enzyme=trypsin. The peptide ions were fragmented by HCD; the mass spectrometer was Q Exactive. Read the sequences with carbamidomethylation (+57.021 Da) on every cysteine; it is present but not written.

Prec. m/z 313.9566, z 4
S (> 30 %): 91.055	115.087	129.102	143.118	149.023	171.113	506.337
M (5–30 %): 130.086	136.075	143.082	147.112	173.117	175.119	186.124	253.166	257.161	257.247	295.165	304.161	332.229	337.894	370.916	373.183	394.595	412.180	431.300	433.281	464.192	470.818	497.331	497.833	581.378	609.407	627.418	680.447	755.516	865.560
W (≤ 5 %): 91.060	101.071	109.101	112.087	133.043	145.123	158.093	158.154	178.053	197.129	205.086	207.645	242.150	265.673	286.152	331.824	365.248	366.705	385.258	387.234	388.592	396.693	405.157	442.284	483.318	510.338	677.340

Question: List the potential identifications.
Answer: AAVAGKKPVVGKK (99%)

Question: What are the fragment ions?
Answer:
mz,ion
115.09,a2
129.10,y1-H2O
130.09,y1-NH3
143.08,b2
147.11,y1
242.15,b3
257.16,internal-AGK
332.23,y3
337.89,y10 3+
370.92,y11 3+
385.26,internal-AGKK
394.60,y12 3+
431.30,y4
470.82,y9 2+
506.34,y10 2+
627.42,y6
755.52,y7

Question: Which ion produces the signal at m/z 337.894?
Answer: The identity of the m/z 337.894 peak is y10 3+: the last 10 residues (AGKKPVVGKK), charge 3+.

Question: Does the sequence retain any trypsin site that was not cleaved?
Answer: 2 (after K6 and K12).

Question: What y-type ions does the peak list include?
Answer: y1, y3, y4, y6, y7, y9, y10, y11 and y12.

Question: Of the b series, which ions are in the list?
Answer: b2 and b3.